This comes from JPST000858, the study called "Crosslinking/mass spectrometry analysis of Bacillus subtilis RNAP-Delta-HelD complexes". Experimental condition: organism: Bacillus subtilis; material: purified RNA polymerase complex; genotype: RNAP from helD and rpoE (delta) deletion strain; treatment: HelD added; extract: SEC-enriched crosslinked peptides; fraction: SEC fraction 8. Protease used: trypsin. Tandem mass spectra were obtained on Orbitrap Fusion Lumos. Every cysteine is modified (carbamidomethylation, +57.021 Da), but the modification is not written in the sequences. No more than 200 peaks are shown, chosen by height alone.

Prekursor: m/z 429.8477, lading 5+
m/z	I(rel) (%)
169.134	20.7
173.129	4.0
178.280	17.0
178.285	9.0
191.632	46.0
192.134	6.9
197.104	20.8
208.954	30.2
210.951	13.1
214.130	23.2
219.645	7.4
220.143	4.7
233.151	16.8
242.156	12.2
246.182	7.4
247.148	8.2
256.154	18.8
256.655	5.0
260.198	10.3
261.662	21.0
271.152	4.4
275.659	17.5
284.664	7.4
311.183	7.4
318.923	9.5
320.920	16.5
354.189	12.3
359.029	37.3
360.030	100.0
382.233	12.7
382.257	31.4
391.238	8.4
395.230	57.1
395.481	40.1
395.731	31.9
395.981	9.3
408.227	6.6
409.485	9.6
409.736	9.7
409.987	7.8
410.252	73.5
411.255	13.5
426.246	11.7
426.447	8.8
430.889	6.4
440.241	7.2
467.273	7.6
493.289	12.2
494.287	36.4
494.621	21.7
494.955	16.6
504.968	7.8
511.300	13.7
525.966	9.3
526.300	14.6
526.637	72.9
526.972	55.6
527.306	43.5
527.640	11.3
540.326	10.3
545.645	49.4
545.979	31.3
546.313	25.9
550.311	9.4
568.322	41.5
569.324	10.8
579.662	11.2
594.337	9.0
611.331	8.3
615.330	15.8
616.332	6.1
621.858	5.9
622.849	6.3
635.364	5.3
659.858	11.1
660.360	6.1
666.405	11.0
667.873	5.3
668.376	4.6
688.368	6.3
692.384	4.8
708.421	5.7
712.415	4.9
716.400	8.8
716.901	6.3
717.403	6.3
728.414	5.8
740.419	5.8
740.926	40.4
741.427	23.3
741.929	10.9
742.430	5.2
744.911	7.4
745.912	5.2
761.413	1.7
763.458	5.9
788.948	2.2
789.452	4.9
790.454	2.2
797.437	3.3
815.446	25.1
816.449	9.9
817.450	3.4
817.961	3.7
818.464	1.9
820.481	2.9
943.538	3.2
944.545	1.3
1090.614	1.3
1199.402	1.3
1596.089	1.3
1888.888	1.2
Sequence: GRPVTGPGNRPLKSLSHMLK - confident
Formula: C93H161N31O25S; Intensity explained: 54%; Bonds covered: 13 of 19; Precursor neutral mass: 2144.202 Da; Residues whose order the peaks leave open: G1-R2, N9-L12, S16-H17, L19-K20
Identified fragments: 410.252 = b4 | 526.637 = y14^3+ | 526.972 = y14^3+ 13C | 545.645 = y15^3+ | 527.306 = y14^3+ 13C2 | 568.322 = b6 | 740.926 = y13^2+ | 494.287 = y13^3+ | 382.257 = a4 | 545.979 = y15^3+ 13C | 546.313 = y15^3+ 13C2 | 815.446 = y7 | 741.427 = y13^2+ 13C | 214.130 = b2 | 494.621 = y13^3+ 13C | 197.104 = b2-NH3 | 256.154 = b5^2+ | 275.659 = b6-H2O^2+ | 494.955 = y13^3+ 13C2 | 615.330 = y5 | 511.300 = b5 | 411.255 = b4 13C | 493.289 = b5-H2O | 426.246 = p-H2O^5+ | 527.640 = y14^3+ 13C3 | 741.929 = y13^2+ 13C2 | 569.324 = b6 13C | 260.198 = y2 | 540.326 = a6 | 816.449 = y7 13C | 550.311 = b6-H2O | 426.447 = p-NH3^5+ | 391.238 = y3 | 247.148 = b5-H2O^2+ | 284.664 = b6^2+ | 311.183 = b3 | 408.227 = y7^2+ | 616.332 = y5 13C | 728.414 = y6 | 635.364 = internal-PGNRPL | 742.430 = y13^2+ 13C3 | 256.655 = b5^2+ 13C | 789.452 = y14^2+ | 712.415 = y12^2+ | 271.152 = internal-NR | 817.450 = y7 13C2 | 797.437 = y7-H2O | 943.538 = y8 | 944.545 = y8 13C